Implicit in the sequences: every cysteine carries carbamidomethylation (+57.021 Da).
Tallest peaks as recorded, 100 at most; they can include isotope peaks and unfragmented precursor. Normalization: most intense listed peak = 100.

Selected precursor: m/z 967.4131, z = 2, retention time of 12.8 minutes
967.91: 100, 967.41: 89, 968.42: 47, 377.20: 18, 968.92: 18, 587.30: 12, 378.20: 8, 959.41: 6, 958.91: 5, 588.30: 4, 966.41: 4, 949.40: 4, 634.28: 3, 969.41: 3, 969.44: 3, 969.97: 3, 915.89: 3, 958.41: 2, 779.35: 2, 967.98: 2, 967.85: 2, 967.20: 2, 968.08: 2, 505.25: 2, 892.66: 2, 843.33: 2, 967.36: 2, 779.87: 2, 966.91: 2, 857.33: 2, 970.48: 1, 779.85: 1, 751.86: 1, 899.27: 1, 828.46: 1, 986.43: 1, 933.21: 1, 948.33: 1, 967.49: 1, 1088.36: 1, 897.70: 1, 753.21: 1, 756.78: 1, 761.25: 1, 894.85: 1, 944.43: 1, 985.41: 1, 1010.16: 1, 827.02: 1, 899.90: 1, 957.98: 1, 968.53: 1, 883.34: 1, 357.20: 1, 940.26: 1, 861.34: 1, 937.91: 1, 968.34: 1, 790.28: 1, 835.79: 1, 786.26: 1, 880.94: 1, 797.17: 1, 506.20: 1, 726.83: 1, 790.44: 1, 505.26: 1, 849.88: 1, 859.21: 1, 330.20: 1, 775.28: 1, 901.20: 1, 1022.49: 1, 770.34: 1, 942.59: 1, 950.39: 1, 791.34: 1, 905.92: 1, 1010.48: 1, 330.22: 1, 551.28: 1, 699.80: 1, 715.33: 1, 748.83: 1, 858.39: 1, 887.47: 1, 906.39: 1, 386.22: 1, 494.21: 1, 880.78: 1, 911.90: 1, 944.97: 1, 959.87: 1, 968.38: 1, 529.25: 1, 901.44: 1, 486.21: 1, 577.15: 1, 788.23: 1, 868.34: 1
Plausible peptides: {"NSKAGEPDGESLDEQPSSS": "90%"}
Mods: none | Formula: C76H120N22O37 | Theoretical neutral mass: 1932.8185 Da | Precursor mass error: -3.5 ppm | Share of listed intensity explained: 12% | Bonds covered: 6 of 18 | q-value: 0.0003 | From protein: Cdc42 effector protein 4 (CDC42EP4, Q9H3Q1) | Residues: 54-72 | Precursor neutral mass: 1932.812 Da | Termini: one end was not made by the enzyme
Assigned peaks: 330.20 -> b3+ | 377.20 -> y4+ | 505.25 -> y5+ | 587.30 -> b6+ | 588.30 -> b6+ isotope | 634.28 -> y6+ | 779.35 -> b15++ | 949.40 -> y9+ | 950.39 -> y9+ isotope | 958.41 -> prec-H2O++ | 985.41 -> b10+

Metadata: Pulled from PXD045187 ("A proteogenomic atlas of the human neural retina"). The biological material was derived from Homo sapiens. Experimental condition: material: neural retina; clinical group: healthy (no visual impairment). The protease used was chymotrypsin. For these measurements the instrument was timsTOF Pro 2. Fragment m/z values are accurate only to about 0.5.